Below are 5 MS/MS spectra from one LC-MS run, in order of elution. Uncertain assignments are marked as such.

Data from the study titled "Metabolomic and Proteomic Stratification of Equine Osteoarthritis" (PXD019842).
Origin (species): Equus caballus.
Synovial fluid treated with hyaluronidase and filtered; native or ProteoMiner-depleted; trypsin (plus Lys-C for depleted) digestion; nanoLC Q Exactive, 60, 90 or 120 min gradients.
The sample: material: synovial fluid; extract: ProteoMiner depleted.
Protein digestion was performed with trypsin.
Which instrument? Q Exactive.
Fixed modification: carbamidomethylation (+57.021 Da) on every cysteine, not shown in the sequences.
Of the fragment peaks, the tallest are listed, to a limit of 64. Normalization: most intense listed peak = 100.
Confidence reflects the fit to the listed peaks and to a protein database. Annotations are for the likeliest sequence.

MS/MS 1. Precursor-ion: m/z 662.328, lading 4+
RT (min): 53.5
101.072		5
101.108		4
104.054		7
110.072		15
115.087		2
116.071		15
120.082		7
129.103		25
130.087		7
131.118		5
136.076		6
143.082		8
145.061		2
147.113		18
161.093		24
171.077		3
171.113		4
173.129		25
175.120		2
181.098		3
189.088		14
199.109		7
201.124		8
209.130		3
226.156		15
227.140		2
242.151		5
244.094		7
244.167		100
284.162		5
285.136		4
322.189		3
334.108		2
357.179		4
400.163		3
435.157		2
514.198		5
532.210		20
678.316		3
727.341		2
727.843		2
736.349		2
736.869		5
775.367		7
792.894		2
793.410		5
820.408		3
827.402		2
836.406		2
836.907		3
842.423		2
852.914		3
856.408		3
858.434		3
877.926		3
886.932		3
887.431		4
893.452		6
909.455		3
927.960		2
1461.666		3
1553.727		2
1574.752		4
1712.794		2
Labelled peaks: 244.167: y2, 173.129: SL-CO internal, 129.103: y1-H2O, 161.093: a2, 532.210: PTMSD internal, 147.113: y1, 226.156: y2-H2O, 110.072: imm H, 189.088: b2, 201.124: SL internal, 775.367: y7, 244.094: QD internal, 120.082: imm F, 104.054: imm M, 199.109: PT internal, 130.087: y1-NH3, 101.072: imm Q, 284.162: b3-H2O, 242.151: LQ internal, 357.179: LQD internal, 171.113: PT-CO internal, 101.108: imm K, 285.136: FH internal, 887.431: b15 2+ iso1, 852.914: y15 2+, 171.077: b2-H2O, 836.907: b14 2+ iso1, 877.926: b15-H2O 2+, 678.316: y6, 400.163: DFH internal, 181.098: PT-H2O internal, 909.455: y16 2+, 886.932: b15 2+, 836.406: b14 2+, 927.960: b16-NH3 2+, 727.843: b12-H2O 2+ iso1, 727.341: b12-H2O 2+, 334.108: MSD internal, 227.140: y2-NH3, 736.349: b12 2+, 435.157: TMSD internal, 827.402: b14-H2O 2+
Match: TSLQDFHLDEERTVTVPTMSDPK
Chance of being right: 0.90
Also possible: none
Mods: none
Backbone bonds with an ion: 10 of 22
Measured neutral mass: 2645.283 Da

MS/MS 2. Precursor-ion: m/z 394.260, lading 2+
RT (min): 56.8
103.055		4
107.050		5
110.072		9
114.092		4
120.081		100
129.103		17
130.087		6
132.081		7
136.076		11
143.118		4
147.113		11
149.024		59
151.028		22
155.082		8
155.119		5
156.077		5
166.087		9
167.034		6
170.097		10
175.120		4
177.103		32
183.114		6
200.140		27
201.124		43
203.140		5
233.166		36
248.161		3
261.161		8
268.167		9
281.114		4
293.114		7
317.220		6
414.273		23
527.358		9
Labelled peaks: none
Match: none found
Measured neutral mass: 786.505 Da

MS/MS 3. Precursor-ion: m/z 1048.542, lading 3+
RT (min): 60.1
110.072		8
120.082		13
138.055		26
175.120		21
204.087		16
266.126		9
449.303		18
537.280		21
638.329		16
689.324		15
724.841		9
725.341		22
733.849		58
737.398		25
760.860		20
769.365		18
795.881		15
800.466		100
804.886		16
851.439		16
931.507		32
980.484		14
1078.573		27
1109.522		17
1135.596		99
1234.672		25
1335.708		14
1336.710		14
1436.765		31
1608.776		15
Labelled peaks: 800.466: y7, 1135.596: y10, 733.849: b14 2+, 931.507: y8, 1436.765: y13, 1078.573: y9, 1234.672: y11, 737.398: b7, 725.341: b14-NH3 2+, 175.120: y1, 537.280: b5, 760.860: b15-NH3 2+, 769.365: b15 2+, 1109.522: b10, 804.886: b16 2+, 851.439: b8, 204.087: b4-NH3 2+, 638.329: b6, 795.881: b16-H2O 2+, 689.324: b13-H2O 2+, 1608.776: b16, 980.484: b9, 1336.710: y12 iso1, 1335.708: y12, 120.082: imm F, 266.126: b2, 724.841: b14-H2O 2+, 110.072: imm H
Match: HQGTITVNEEGTQAAAVTTVGFMPLSTQVR
Chance of being right: 0.99
Also possible: none
Mods: none
Backbone bonds with an ion: 18 of 29
Measured neutral mass: 3142.604 Da

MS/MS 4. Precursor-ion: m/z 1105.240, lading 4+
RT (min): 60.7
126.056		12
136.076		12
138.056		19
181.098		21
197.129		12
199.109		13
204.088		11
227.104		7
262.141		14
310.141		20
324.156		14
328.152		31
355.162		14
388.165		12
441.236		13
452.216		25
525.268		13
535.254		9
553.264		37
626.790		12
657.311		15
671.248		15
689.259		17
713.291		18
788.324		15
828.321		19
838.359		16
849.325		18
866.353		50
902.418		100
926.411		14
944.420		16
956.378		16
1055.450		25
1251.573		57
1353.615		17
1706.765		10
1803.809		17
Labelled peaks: 902.418: y15 2+, 1251.573: y10, 866.353: b6, 553.264: y4, 328.152: PTE internal, 1055.450: y8, 452.216: PPEQ internal, 181.098: PT-H2O internal, 310.141: PTE-H2O internal, 828.321: y6, 849.325: b6-NH3, 713.291: y5, 1803.809: y15, 838.359: a6, 956.378: y7, 657.311: PTEITD internal, 355.162: PEQ internal, 324.156: EPP internal, 262.141: y2, 199.109: PT internal, 441.236: PTEI internal, 197.129: VP internal, 388.165: CNI internal, 136.076: imm Y, 1706.765: y14, 535.254: y4-H2O, 227.104: EP internal
Match: WEYCNIPSCTSSSVPTEITDASEPPEQTPVVQDCYQDK
Chance of being right: 0.90
Also possible: none
Mods: only the fixed ones
Backbone bonds with an ion: 10 of 37
Measured neutral mass: 4416.931 Da

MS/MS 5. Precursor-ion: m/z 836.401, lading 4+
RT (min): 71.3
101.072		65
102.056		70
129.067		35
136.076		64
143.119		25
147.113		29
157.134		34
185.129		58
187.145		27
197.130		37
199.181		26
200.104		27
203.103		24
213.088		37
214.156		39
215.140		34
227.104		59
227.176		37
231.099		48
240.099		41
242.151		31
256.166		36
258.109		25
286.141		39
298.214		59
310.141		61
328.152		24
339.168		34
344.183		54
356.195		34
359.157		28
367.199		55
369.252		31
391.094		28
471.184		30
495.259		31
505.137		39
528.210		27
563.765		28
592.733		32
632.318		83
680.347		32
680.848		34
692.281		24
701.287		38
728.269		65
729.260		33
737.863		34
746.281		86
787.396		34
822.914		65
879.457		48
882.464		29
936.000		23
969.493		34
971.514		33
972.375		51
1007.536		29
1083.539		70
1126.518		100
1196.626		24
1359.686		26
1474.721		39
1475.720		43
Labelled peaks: 746.281: b6, 632.318: y5, 102.056: imm E, 1083.539: y9, 728.269: b6-H2O, 101.072: a1, 822.914: y14 2+, 136.076: imm Y, 310.141: PET-H2O internal, 298.214: ALL internal, 227.104: PE internal, 185.129: AL internal, 367.199: y3, 972.375: b8, 879.457: y15 2+, 231.099: ET internal, 1475.720: y12 iso1, 240.099: EQ-H2O internal, 214.156: a2, 505.137: NCDD internal, 1474.721: y12, 286.141: AVD internal, 213.088: DP internal, 227.176: LL internal, 256.166: AAL internal, 339.168: b3-NH3, 737.863: y12 2+, 680.848: y11 2+ iso1, 969.493: y8, 157.134: AL-CO internal, 787.396: y13 2+, 356.195: b3, 729.260: b6-NH3, 971.514: y17 2+, 680.347: y11 2+, 369.252: AALL internal, 495.259: y4, 242.151: b2, 147.113: y1, 882.464: y7, 391.094: CDD internal, 359.157: TEQ internal, 200.104: QA internal, 1359.686: y11, 199.181: LL-CO internal, 258.109: EQ internal, 203.103: ET-CO internal, 1196.626: y10, 328.152: PET internal, 936.000: y16 2+
Match: QLNCDDPETEQAALLAVDYINSHIHQGYK
Chance of being right: 0.99
Also possible: none
Mods: only the fixed ones
Backbone bonds with an ion: 19 of 28
Measured neutral mass: 3341.575 Da